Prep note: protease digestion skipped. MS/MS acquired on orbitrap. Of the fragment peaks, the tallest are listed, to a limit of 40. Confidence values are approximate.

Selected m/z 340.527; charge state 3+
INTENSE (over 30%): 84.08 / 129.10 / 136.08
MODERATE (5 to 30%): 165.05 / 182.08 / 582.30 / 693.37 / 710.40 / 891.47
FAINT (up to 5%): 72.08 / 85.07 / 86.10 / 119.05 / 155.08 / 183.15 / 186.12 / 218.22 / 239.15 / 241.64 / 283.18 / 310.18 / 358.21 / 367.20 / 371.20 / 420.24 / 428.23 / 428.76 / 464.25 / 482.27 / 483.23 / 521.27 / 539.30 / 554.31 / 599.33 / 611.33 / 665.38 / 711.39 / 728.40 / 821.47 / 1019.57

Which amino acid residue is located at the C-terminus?
Tyrosine [Y].

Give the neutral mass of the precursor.
The expression (m/z − 1.00728) × 3 evaluates to 1018.559 Da.

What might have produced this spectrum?
KVRDGPGKY 0.99

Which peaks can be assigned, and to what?
y1 at 182.08 | y2 at 310.18 | y3 at 367.20 | y4 at 464.25 | y5 at 521.27 | y8 at 891.47 | b7 at 710.40 | b4-NH3 at 482.27 | b4-NH3++ at 241.64 | b5-NH3 at 539.30 | b7-NH3 at 693.37 | b8-NH3 at 821.47 | prec at 1019.57 | int(PGK) at 283.18 | int(VRD) at 371.20 | int(VRDG) at 428.23 | immonium V at 72.08 | immonium K-NH3 at 84.08 | immonium Y at 136.08

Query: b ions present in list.
b7.

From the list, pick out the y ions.
y1, y2, y3, y4, y5 and y8.

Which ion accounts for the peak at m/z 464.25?
Peak at m/z 464.25, assigned y4: the last 4 residues (PGKY), charge 1+.